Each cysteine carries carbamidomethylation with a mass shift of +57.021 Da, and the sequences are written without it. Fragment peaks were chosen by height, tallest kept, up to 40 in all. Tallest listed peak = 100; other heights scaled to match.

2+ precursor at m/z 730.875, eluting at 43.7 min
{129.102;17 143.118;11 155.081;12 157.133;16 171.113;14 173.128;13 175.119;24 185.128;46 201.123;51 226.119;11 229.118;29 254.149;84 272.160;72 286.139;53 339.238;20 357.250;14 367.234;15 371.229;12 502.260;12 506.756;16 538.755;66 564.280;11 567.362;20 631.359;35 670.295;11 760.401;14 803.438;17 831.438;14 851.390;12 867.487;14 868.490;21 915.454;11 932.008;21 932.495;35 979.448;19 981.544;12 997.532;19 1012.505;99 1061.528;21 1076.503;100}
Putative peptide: IASLPGATADM[Oxidation]LER (confidence 0.99)
Mods: oxidation on M11 | Molecular formula: C61H105N17O22S | Share of listed intensity explained: 61% | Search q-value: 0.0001 | Protein's organism: Moorella thermoacetica | Precursor neutral mass: 1459.735 Da | Residues the ladder does not order: I1-A2, G6-A7, T8-D10, M11-E13
What each peak is:
{129.102;17 [?] 143.118;11 [?] 155.081;12 [internal PG] 157.133;16 [a2] 171.113;14 [?] 173.128;13 [internal SL-CO] 175.119;24 [y1] 185.128;46 [b2] 201.123;51 [internal SL] 226.119;11 [internal PGA] 229.118;29 [?] 254.149;84 [b3-H2O] 272.160;72 [b3] 286.139;53 [?] 339.238;20 [?] 357.250;14 [?] 367.234;15 [b4-H2O] 371.229;12 [?] 502.260;12 [?] 506.756;16 [y10-CH4SO^2+] 538.755;66 [y10^2+] 564.280;11 [y4] 567.362;20 [?] 631.359;35 [?] 670.295;11 [?] 760.401;14 [?] 803.438;17 [?] 831.438;14 [?] 851.390;12 [y7] 867.487;14 [?] 868.490;21 [?] 915.454;11 [y9-CH4SO] 932.008;21 [?] 932.495;35 [?] 979.448;19 [y9] 981.544;12 [?] 997.532;19 [?] 1012.505;99 [y10-CH4SO] 1061.528;21 [?] 1076.503;100 [y10]}

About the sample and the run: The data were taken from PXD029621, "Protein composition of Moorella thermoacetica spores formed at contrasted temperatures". Sample organism: Moorella thermoacetica ATCC 39073. Sample conditions: strain: ATCC 39073; material: spores; treatment: sporulation at 55 °C; medium: meat liver agar; extract: total spore protein extract. Digest: trypsin. Tandem mass spectra were obtained on Exactive Plus by means of HCD fragmentation.